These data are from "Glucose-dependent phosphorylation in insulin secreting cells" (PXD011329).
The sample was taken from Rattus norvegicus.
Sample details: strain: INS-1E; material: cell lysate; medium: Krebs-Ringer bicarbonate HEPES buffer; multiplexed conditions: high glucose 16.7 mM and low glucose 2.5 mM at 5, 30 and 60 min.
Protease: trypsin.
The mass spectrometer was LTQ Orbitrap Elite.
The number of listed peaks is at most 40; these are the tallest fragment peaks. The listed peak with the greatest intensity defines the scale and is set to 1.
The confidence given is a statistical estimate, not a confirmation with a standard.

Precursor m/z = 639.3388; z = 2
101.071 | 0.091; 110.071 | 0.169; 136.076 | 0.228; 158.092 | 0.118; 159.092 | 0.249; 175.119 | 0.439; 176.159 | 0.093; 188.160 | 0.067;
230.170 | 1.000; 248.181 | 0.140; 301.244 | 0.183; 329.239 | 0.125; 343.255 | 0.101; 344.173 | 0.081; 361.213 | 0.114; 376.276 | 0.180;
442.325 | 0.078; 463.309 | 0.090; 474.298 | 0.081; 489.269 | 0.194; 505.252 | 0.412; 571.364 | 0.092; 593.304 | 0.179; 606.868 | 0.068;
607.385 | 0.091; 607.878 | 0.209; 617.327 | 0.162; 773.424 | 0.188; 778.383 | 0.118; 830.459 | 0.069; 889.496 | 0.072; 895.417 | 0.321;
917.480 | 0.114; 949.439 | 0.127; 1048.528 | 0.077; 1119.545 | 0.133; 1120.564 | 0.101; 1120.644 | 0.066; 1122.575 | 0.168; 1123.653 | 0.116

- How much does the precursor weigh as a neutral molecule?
  That works out to 1276.663 Da: (m/z − 1.00728) × 2.

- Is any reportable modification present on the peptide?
  Yes, the following: a TMT 6/10/11-plex tag on the N-terminus and deamidation on N5.

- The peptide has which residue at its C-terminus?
  Arginine [R].

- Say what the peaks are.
  175.12 = y1, 505.25 = y4, 949.44 = y8, 329.24 = b1, 442.33 = b2, 571.36 = b3, 773.42 = b5, 917.48 = b7, 158.09 = y1-NH3, 344.17 = y2-NH3, 301.24 = a1, 159.09 = Imm-W, 230.17 = whole tag

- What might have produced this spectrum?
  (tmt)-VLESN(deam)GSWR
Reliability: 0.99
Alternative assignments: nothing close